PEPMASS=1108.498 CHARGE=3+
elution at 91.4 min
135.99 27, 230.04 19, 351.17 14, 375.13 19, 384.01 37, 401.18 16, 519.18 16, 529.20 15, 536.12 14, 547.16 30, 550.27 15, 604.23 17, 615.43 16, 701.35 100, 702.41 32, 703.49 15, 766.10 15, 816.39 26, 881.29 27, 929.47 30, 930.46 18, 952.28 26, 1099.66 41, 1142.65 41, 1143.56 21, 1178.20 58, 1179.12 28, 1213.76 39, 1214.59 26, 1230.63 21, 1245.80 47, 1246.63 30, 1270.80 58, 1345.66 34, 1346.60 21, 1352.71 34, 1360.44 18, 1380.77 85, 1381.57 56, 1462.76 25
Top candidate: GGDGNYGYNAATEEYGN(+0.98)MIDMGILDPTKVTR
How sure: 85%
Modifications: deamidation on N17; Calculated monoisotopic mass: 3322.4758 Da; Matched intensity: 73%; Bonds covered: 15 of 30; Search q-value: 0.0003; Measured neutral mass: 3322.472 Da; Order not fixed by the main ion series: G1-D3, G4-N5, G7-Y8, T12-I19, G22-I23, T27-K28, V29-R31
Fragment ions:
immonium Y: 135.99
b3: 230.04
y6^2: 351.17
y3: 375.13
b5: 401.18
a6: 536.12
b6-NH3: 547.16
y10^2: 550.27
y5: 604.23
y6: 701.35
y6 M+1: 702.41
y7: 816.39
b9-NH3 or y16^2: 881.29
y8: 929.47
y8 M+1: 930.46
b10-NH3: 952.28
y10: 1099.66
y20^2: 1142.65
y21^2: 1178.20
y22^2: 1213.76
y11: 1230.63
b24-H2O^2: 1245.80
y23^2: 1270.80
y12: 1345.66
y12 M+1: 1346.60
b26^2: 1360.44
y25^2: 1380.77

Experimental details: The protein sample was treated with trypsin for digestion. Instrument: Orbitrap Fusion; fragmentation: HCD. Low-resolution MS/MS; allow 0.5 m/z on fragment masses.